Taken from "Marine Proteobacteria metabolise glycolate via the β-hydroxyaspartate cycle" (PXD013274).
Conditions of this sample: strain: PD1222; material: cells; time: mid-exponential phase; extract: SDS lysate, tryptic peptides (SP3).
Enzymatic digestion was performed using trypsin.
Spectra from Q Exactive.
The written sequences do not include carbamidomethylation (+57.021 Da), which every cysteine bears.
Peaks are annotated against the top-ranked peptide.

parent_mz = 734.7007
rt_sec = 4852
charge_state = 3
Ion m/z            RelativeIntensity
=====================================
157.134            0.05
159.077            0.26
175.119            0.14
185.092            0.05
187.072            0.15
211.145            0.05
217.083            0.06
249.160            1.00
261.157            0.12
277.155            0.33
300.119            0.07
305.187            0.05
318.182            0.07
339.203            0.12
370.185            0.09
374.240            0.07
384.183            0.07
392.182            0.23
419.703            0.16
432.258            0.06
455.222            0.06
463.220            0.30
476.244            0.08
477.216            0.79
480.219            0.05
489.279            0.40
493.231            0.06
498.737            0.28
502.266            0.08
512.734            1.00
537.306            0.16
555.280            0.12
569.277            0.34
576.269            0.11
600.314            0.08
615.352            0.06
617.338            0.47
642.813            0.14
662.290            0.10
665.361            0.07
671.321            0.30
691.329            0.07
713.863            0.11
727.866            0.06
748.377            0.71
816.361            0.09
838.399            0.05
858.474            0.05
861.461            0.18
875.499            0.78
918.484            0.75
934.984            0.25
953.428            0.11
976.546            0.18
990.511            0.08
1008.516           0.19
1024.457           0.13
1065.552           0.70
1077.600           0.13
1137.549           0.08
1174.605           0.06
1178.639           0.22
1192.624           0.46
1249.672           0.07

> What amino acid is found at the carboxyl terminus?
The residue is arginine (R).

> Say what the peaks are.
* 159.08 = a2
* 175.12 = y1
* 187.07 = b2
* 318.18 = internal LFG
* 432.26 = y4
* 477.22 = b9++
* 489.28 = y5
* 512.73 = b10++
* 569.28 = b11++
* 600.31 = y6-NH3
* 617.34 = y6
* 642.81 = b12++
* 662.29 = b6
* 671.32 = b13++
* 713.86 = y14-NH3++
* 727.87 = b14++
* 748.38 = y7
* 816.36 = b8
* 861.46 = y8
* 918.48 = y9
* 934.98 = y18++
* 953.43 = b9
* 1008.52 = y19++
* 1024.46 = b10
* 1065.55 = y10
* 1137.55 = b11
* 1178.64 = y11
* 1249.67 = y12

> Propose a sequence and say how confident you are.
#1 DAFGDRPGHALFGIMQGGVTR (confidence 99%)

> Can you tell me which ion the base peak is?
That peak, m/z 512.734, is b10++: the first 10 residues (DAFGDRPGHA), charge 2+.

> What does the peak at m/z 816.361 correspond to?
m/z: 816.361 | Ion: b8 | Description: the first 8 residues (DAFGDRPG), charge 1+

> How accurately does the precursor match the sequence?
The calculated m/z comes out at 734.7006, for an error of +0.1 ppm.

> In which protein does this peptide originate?
Queuine tRNA-ribosyltransferase (tgt, A1B392), residues 179 to 199.